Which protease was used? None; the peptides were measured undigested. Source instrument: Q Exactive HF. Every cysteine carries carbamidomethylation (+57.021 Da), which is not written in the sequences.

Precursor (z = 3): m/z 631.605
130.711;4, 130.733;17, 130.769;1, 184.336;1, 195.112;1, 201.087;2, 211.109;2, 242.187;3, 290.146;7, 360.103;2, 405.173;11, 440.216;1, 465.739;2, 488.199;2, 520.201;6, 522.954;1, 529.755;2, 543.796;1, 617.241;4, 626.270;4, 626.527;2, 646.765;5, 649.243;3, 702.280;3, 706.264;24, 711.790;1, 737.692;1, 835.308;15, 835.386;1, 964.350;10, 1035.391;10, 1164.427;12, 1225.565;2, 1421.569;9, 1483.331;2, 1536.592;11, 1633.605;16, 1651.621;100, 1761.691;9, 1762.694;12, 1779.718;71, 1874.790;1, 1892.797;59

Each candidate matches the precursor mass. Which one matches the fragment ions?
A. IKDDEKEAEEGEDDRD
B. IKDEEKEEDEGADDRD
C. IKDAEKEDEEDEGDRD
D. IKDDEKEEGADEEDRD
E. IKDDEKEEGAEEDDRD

IKDDEKEAEEGEDDRD (A).

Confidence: firm, 99%
Annotated peaks: y2+ at 290.146, y3+ at 405.173, y4+ at 520.201, y5+ at 649.243, y6+ at 706.264, y7+ at 835.308, y8+ at 964.350, y9+ at 1035.391, y10+ at 1164.427, y11++ at 646.765, y12+ at 1421.569, y13+ at 1536.592, y14+ at 1651.621, y15+ at 1779.718, b2+ at 242.187, b9++ at 529.755, y12-H2O++ at 702.280, y14-H2O+ at 1633.605, y15-NH3+ at 1762.694, precursor+ at 1892.797, int EA at 201.087, int DDE at 360.103, int KDDE at 488.199